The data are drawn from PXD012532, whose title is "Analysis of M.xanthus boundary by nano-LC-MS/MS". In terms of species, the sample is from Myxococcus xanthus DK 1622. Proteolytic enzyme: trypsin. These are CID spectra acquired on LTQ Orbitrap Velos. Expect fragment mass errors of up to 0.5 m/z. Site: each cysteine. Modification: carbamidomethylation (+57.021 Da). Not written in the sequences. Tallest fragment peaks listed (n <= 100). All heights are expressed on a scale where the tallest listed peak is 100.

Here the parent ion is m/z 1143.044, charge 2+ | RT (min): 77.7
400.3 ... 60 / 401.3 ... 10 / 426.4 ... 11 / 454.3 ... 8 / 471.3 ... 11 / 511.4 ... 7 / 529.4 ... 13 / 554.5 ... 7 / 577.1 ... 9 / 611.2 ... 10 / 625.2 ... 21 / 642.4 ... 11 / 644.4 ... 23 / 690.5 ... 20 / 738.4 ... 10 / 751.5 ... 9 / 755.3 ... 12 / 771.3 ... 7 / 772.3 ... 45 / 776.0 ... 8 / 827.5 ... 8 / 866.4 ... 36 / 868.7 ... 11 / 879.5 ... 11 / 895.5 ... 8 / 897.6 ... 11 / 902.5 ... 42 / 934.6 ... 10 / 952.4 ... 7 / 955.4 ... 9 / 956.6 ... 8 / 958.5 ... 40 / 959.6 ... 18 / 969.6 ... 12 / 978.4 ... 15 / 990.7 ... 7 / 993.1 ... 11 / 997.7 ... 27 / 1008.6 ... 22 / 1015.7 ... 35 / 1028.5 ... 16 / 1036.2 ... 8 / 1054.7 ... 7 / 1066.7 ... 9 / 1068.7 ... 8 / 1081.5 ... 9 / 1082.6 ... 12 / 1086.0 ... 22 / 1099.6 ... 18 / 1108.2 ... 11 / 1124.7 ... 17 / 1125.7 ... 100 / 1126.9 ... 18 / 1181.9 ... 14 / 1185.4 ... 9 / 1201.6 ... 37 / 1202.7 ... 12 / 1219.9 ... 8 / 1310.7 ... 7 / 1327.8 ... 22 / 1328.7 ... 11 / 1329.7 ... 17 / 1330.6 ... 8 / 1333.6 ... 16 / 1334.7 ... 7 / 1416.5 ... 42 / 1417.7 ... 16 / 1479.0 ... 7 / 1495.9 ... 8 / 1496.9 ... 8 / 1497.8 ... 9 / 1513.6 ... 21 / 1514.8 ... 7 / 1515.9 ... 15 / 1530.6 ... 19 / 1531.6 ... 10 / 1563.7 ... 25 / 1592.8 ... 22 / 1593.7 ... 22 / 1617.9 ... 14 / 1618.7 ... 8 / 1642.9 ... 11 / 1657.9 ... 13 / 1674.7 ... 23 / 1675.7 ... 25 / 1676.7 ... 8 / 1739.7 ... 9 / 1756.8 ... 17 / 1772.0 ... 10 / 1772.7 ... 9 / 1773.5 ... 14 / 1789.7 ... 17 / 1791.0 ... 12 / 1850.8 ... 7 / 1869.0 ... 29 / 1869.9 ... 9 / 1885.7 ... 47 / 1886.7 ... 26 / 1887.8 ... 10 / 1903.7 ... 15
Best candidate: GLVLLDGSNSQNEWQDEPGAR - confident, 99%
Elemental formula: C96H149N29O36 | Calculated monoisotopic mass: 2284.0720 Da | Explained intensity: 43% | Cleavage: one end was not made by the enzyme | Stretches of unproven order: G1-V3, N12-E13, P18-R21
Ions assigned:
400.3  y4
401.3  y4 M+1
511.4  y5-H2O
529.4  y5
611.2  b6
644.4  y6
755.3  b8
772.3  y7
895.5  y16^2+
952.4  y17^2+
958.5  y8
959.6  y8 M+1
1008.6  y18^2+
1066.7  b11-H2O
1201.6  y10
1202.7  y10 M+1
1310.7  b13-NH3
1327.8  b13
1328.7  b13 M+1
1329.7  y11
1330.6  y11 M+1
1416.5  y12
1495.9  b14-H2O
1496.9  b14-NH3
1497.8  b14-NH3 M+1
1513.6  b14 or y13-NH3
1530.6  y13
1531.6  y13 M+1
1617.9  y14
1674.7  y15
1675.7  y15 M+1
1739.7  b16-NH3
1756.8  b16
1772.7  y16-NH3
1789.7  y16
1885.7  b17
1886.7  b17 M+1